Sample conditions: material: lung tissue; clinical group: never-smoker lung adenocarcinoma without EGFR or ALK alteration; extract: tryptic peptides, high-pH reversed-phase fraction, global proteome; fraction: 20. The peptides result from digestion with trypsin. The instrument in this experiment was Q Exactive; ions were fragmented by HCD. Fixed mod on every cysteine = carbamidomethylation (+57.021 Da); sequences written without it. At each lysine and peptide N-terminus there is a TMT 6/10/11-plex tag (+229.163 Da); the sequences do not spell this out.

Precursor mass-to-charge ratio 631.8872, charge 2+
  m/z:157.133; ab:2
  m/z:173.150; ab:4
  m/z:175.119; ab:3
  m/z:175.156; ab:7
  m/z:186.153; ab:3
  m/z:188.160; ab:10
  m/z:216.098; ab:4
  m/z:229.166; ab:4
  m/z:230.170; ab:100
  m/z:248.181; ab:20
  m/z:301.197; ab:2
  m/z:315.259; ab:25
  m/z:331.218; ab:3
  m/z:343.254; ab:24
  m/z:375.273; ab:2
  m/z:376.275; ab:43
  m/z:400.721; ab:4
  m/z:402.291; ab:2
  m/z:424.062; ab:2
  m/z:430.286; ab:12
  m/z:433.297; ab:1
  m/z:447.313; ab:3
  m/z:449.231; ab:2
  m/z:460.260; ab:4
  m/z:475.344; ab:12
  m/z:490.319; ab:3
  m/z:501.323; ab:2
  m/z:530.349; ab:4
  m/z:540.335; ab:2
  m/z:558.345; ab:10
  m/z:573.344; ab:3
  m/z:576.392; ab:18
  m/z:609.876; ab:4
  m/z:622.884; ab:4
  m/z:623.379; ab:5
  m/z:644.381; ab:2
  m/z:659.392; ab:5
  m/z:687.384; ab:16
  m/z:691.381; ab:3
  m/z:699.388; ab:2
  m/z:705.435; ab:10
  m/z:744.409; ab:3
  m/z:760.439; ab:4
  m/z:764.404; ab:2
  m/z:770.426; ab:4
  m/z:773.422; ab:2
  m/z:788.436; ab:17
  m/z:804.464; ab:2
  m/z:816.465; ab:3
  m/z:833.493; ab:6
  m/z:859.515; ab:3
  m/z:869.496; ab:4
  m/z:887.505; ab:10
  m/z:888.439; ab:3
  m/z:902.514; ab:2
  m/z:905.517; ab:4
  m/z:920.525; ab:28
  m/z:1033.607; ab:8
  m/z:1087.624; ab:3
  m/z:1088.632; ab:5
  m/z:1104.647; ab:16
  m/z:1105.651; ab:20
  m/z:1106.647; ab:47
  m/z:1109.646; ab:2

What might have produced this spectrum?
{"ISQETVK": "99%"}

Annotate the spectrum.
{"376.275": "y1", "475.344": "y2", "576.392": "y3", "705.435": "y4", "833.493": "y5", "920.525": "y6", "343.254": "b1", "430.286": "b2", "558.345": "b3", "687.384": "b4", "788.436": "b5", "887.505": "b6", "816.465": "y5-17", "902.514": "y6-18", "540.335": "b3-18", "770.426": "b5-18", "869.496": "b6-18", "315.259": "a1", "402.291": "a2", "530.349": "a3", "659.392": "a4", "760.439": "a5", "622.884": "precursor-18^2", "623.379": "precursor-17^2", "216.098": "SQ internal", "230.170": "whole tag"}

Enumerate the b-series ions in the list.
b1, b2, b3, b4, b5 and b6.

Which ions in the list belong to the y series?
y1, y2, y3, y4, y5 and y6.

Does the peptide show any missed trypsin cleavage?
No missed cleavages.